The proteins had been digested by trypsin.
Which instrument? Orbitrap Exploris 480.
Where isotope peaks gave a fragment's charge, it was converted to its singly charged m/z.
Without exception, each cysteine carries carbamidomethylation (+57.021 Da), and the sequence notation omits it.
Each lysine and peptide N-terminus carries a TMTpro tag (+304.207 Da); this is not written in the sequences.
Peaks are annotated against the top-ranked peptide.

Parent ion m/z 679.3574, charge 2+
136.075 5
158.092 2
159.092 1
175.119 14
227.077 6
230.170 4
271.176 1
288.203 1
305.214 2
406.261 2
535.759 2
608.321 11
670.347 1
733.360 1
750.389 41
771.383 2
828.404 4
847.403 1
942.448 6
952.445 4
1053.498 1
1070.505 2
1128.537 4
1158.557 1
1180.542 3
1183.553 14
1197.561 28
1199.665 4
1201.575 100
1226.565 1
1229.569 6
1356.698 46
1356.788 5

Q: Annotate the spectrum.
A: y(1) +R = 175.119, y(2) +L = 288.203, y(6) = 750.389, y(8) +SD = 952.445, b(1) +T = 406.261, b(3) +SD = 608.321, b(4) +Y = 771.383, b(5) +G = 828.404, b(6) +N = 942.448, b(7) +Q = 1070.505, y(1)-NH3 = 158.092, y(2)-NH3 = 271.176, y(6)-NH3 = 733.360, y(7)-H2O = 847.403, prec-H2O++ = 670.347, immonium Y = 136.075, whole tag = 305.214

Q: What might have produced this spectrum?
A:
1. TSDYGNQLR | almost certain, 99%

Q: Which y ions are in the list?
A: y1, y2, y6 and y8.

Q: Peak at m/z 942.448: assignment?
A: The peak at m/z 942.448 is the ion b(6), which here means the first 6 residues (TSDYGN), charge 1+.

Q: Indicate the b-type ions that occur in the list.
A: b1, b3, b4, b5, b6 and b7.